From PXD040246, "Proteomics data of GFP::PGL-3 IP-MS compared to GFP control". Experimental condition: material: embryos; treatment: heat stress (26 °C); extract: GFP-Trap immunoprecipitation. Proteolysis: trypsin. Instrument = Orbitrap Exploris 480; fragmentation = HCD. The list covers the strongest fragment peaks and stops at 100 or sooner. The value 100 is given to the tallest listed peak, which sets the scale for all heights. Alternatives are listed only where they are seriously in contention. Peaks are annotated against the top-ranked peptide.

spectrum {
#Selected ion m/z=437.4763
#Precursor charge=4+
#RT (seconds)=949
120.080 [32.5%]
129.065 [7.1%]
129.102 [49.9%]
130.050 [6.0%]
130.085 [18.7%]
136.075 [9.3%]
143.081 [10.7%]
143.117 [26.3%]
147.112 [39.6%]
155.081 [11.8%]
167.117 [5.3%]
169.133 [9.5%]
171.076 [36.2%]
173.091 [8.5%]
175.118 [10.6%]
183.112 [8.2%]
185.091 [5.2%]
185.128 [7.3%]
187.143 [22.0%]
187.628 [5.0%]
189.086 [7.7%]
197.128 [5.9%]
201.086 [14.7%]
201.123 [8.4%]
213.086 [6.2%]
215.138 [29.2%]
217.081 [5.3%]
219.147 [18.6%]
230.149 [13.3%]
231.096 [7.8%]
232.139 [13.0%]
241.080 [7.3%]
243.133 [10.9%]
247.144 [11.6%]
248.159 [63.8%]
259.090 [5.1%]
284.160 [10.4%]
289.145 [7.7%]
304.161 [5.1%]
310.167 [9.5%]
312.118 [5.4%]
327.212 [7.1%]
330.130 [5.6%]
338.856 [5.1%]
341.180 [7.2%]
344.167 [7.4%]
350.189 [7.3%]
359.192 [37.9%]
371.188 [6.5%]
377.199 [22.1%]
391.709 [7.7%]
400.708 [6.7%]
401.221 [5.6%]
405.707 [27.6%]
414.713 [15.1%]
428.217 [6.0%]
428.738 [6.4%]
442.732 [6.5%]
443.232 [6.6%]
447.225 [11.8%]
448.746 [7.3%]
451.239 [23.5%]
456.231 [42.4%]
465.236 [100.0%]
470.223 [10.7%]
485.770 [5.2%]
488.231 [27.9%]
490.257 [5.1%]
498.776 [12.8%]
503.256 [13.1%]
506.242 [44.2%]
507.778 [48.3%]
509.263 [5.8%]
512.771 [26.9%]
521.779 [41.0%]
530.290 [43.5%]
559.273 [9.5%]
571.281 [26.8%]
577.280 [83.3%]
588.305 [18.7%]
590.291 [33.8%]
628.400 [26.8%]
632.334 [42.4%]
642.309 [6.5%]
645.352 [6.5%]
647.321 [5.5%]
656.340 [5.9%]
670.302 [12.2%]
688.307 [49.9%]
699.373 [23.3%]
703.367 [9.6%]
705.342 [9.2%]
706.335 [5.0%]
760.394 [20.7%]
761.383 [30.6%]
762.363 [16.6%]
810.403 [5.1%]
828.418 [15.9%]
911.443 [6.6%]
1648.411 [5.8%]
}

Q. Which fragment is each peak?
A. y1 = 147.112; y2 = 248.159; y3 = 377.199; y4 = 506.242; y5 = 577.280; y5++ = 289.145; y6 = 705.342; b3 = 327.212; b5 = 571.281; b6 = 699.373; b6++ = 350.189; b7 = 828.418; b7++ = 414.713; b8++ = 465.236; b9++ = 521.779; y1-H2O = 129.102; y1-NH3 = 130.085; y2-H2O = 230.149; y3-H2O = 359.192; y4-H2O = 488.231; y5-H2O = 559.273; y6-NH3 = 688.307; y6-H2O++ = 344.167; y7-H2O++ = 400.708; y8-H2O++ = 451.239; b7-H2O = 810.403; b7-H2O++ = 405.707; b8-H2O = 911.443; b8-H2O++ = 456.231; b9-H2O++ = 512.771; a2 = 143.117; int AE-CO = 173.091; int TL-CO = 187.143; int TL-H2O = 197.128; int AE = 201.086; int ET-H2O = 213.086; int TL = 215.138; int ET = 231.096; int EE-H2O = 241.080; int EE = 259.090; int AEE-H2O = 312.118; int AEE = 330.130

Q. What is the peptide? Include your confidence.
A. GLREDKETLQAEETK - 0.99

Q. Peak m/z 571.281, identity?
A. The ion b5 gives the peak at m/z 571.281; it corresponds to the first 5 residues (GLRED), charge 1+.

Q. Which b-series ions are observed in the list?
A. b3, b5, b6, b7, b8 and b9.